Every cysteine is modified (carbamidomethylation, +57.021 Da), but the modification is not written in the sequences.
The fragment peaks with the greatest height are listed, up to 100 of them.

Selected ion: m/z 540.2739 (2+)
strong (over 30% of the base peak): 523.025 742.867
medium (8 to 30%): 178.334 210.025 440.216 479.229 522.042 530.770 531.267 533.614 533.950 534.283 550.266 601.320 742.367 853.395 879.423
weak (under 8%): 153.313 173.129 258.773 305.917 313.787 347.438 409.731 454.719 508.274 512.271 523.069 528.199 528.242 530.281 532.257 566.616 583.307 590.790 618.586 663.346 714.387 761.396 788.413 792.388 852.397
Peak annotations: 479.23 (y4); 550.27 (y5); 663.35 (y6); 792.39 (y7); 879.42 (y8); 440.22 (y8^2); 530.28 (b5); 601.32 (b6); 512.27 (b5-H2O); 583.31 (b6-H2O); 173.13 (a2); 508.27 (precursor-CH4SO^2); 531.27 (precursor-H2O^2)
Candidate: SLSELAGQM[+15.9949]K 99%
Elemental formula: C44H78N12O17S
Monoisotopic mass: 1078.5329 Da
Error: +0.4 ppm
Explained intensity: 33%
Backbone bonds with an ion: 5 of 9
Protein's organism: Staphylococcus aureus
Neutral mass: 1078.533 Da
Residues the ladder does not order: S1-L2, G7-K10

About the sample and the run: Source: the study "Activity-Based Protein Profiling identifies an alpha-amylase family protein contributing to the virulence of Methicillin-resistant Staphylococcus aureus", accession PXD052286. The sample comes from Staphylococcus aureus. Recorded for this sample: strain: USA300 JE2; material: cells; medium: tryptic soy agar with 100 mM MgCl2; time: 24 h growth; extract: streptavidin enrichment of probe-labelled proteins. Protease used: trypsin. Note that the data were acquired on LTQ Orbitrap with CID fragmentation.